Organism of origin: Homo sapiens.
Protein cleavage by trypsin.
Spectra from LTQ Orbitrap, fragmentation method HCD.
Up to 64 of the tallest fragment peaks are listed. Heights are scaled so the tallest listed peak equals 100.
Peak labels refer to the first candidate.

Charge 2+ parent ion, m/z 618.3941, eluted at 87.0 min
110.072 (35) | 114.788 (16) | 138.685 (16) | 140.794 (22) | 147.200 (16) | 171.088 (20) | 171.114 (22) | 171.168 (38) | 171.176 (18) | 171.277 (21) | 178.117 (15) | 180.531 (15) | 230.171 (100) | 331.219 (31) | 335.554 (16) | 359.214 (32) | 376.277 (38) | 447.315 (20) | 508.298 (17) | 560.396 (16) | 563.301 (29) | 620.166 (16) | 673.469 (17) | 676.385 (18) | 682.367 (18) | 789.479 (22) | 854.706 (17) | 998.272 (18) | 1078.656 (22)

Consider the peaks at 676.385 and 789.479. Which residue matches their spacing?
The gap comes to 113.094. The residue that fits is leucine or isoleucine (L/I), residue mass 113.084.

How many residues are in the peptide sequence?
7 residues in total.

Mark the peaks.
{"cleaved tag": 230.171, "a1": 331.219, "b1": 359.214, "y1": 376.277, "y2": 447.315, "y3": 560.396, "b3": 563.301, "y4": 673.469, "b4": 676.385, "b5": 789.479}

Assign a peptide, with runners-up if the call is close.
(tmt)-EFGILAK(tmt)
Probability correct: 99%
Alternatives: none close